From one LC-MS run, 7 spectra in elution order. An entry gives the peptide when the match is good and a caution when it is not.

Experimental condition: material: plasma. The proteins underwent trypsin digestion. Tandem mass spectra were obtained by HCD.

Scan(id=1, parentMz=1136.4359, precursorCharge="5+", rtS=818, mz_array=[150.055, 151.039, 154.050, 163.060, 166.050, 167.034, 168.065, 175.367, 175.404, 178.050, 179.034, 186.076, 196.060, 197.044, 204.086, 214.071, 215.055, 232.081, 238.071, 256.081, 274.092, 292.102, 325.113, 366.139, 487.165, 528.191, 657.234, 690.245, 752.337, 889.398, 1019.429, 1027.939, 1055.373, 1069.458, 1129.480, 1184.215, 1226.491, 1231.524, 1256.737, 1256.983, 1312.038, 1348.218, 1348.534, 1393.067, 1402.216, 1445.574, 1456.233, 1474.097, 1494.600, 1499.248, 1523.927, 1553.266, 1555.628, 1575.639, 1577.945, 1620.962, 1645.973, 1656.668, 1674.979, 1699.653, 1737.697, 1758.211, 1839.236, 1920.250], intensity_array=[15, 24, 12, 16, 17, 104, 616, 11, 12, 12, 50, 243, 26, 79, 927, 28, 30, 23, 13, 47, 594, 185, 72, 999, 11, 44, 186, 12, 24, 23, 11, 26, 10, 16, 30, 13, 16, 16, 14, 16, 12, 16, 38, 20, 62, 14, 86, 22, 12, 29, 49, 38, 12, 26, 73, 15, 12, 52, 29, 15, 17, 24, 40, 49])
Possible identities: not identified

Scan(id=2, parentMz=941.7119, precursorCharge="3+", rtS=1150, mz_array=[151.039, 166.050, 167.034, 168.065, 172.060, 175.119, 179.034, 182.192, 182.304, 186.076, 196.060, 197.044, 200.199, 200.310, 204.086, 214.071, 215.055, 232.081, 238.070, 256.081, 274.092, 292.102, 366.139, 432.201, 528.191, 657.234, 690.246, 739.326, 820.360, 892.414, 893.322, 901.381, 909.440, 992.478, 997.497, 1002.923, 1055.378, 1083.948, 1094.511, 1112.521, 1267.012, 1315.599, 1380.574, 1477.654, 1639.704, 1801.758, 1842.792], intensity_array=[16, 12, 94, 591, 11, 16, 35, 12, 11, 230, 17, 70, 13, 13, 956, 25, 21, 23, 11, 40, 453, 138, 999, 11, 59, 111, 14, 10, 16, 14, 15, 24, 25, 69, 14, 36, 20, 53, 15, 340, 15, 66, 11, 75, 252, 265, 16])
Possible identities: unassigned

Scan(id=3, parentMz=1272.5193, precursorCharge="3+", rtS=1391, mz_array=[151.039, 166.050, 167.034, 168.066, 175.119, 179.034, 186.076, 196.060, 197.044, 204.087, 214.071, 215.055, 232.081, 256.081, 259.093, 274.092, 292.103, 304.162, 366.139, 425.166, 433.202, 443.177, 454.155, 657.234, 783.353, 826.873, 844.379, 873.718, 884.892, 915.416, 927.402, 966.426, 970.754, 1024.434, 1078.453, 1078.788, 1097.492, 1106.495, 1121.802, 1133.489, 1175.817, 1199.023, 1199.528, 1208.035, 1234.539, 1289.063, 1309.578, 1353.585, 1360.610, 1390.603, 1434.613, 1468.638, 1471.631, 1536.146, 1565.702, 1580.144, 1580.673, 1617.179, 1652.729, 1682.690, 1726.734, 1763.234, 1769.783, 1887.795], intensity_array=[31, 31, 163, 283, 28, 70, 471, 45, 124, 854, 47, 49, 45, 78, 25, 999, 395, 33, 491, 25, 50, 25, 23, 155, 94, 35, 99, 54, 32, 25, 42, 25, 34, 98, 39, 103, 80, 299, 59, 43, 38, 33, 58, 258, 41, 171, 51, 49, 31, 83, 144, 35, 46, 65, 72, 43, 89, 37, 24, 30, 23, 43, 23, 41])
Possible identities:
1. EETTVSPPHTSMAPAQDEER + O-linked sugar of composition HexNAc2Hex2NeuAc3 (+1603.551 Da) (site open) - high
Interpreted peaks: 168.07 (oxonium HexNAc-2H2O); 175.12 (y_1); 186.08 (oxonium HexNAc-H2O); 204.09 (oxonium HexNAc); 259.09 (b_2); 274.09 (oxonium NeuAc-H2O); 292.10 (oxonium NeuAc); 304.16 (y_2); 366.14 (oxonium HexHexNAc); 433.20 (y_3); 443.18 (b_4-H2O); 657.23 (oxonium HexHexNAcNeuAc); 783.35 (y_14 2+); 826.87 (y_15 2+); 844.38 (y_7); 915.42 (y_8); 1106.50 (Y0 2+); 1133.49 (y_10); 1208.04 (Y1 2+); 1234.54 (y_11); 1353.59 (y_12-H2O); 1468.64 (y_13); 1565.70 (y_14); 1652.73 (y_15)

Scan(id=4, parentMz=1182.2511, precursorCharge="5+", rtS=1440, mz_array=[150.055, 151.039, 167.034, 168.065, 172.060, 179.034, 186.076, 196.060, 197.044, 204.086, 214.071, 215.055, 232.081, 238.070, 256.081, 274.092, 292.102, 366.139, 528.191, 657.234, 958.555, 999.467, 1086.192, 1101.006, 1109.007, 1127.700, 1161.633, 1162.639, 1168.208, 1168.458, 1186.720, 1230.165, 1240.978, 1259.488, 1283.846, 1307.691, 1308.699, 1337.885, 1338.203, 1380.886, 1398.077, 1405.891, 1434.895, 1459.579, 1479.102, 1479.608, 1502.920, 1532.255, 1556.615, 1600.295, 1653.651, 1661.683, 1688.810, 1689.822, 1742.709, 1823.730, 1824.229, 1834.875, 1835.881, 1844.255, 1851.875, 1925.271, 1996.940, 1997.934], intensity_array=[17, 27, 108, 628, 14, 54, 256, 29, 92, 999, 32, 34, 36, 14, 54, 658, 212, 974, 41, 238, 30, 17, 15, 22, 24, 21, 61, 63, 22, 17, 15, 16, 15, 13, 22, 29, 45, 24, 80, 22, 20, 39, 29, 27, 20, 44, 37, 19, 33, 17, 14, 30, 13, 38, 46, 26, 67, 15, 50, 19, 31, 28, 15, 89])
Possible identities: no reliable match

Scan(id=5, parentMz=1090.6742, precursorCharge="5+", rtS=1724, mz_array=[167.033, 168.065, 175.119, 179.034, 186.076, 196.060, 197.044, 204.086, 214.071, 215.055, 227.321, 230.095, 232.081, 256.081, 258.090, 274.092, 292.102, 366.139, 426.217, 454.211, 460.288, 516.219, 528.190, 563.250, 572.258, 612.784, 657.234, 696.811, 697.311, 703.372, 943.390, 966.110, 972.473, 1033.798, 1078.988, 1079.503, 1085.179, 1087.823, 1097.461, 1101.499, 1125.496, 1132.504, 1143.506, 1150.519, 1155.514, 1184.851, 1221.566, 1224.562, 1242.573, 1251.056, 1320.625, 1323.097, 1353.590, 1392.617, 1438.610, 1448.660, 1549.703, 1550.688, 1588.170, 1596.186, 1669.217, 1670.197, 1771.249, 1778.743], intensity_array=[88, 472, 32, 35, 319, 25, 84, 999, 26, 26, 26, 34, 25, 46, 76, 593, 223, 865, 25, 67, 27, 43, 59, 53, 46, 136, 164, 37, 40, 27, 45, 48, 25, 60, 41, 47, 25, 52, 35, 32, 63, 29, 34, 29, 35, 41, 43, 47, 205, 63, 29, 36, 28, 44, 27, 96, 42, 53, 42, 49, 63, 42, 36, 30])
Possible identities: unidentified

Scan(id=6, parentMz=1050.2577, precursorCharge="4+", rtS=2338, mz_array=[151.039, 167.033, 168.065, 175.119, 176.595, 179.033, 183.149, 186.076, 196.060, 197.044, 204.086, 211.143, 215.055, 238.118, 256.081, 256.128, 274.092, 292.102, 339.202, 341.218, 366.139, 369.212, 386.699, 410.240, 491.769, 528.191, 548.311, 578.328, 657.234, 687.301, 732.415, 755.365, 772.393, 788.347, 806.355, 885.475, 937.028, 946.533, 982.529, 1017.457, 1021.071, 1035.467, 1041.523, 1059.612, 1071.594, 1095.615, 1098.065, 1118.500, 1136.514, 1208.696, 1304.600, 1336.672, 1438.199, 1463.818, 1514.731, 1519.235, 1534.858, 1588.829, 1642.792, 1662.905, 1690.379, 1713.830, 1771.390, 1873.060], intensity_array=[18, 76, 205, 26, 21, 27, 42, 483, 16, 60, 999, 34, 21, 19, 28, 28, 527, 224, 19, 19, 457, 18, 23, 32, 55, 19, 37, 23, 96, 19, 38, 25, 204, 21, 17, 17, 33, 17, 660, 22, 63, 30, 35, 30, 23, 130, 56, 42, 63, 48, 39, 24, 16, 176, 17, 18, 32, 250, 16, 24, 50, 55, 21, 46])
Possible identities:
1. IEETTMTTQTPAPIQAPSAILPLPGQSVER + O-linked sugar of composition HexNAc2Hex2NeuAc1 (+1021.360 Da) (site open) - high
Interpreted peaks: 168.07 (oxonium HexNAc-2H2O); 175.12 (y_1); 183.15 (int PI-CO); 186.08 (oxonium HexNAc-H2O); 204.09 (oxonium HexNAc); 211.14 (int PI); 238.12 (int APS-H2O); 256.13 (int APS); 274.09 (oxonium NeuAc-H2O); 292.10 (oxonium NeuAc); 339.20 (int PIQ); 366.14 (oxonium HexHexNAc); 369.21 (int PSAI); 386.70 (y_7 2+); 410.24 (int APIQ); 491.77 (y_9 2+); 528.19 (oxonium Hex2HexNAc); 548.31 (y_10 2+); 578.33 (int PAPIQA); 657.23 (oxonium HexHexNAcNeuAc); 687.30 (b_6-H2O); 732.42 (y_14 2+); 755.37 (y_7-NH3); 772.39 (y_7); 788.35 (b_7-H2O); 806.36 (b_7); 885.48 (y_8); 937.03 (y_18 2+); 982.53 (y_9); 1017.46 (b_9-H2O); 1021.07 (y_20 2+); 1035.47 (b_9); 1071.59 (y_21 2+); 1095.62 (y_10); 1118.50 (b_10-H2O); 1136.51 (b_10); 1208.70 (y_11); 1304.60 (b_12); 1463.82 (y_14); 1514.73 (b_14); 1534.86 (y_15); 1588.83 (Y0 2+); 1642.79 (b_15); 1662.91 (y_16); 1690.38 (Y1 2+); 1713.83 (b_16); 1873.06 (y_18)

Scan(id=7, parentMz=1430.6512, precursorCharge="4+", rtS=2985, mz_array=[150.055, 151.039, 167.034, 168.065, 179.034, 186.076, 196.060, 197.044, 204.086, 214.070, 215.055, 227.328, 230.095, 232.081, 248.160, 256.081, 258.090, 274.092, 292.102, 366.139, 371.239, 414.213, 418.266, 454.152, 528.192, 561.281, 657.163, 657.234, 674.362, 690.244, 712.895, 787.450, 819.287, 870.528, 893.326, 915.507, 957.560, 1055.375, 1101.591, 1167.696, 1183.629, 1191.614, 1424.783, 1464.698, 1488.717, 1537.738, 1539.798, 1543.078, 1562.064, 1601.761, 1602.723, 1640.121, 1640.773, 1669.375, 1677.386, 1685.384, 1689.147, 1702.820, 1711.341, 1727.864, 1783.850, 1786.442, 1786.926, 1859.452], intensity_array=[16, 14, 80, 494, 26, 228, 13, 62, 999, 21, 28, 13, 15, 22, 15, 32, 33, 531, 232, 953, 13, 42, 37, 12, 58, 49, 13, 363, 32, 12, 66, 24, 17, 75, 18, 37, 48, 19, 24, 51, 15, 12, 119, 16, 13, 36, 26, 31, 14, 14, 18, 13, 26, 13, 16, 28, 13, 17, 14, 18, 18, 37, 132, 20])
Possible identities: no confident match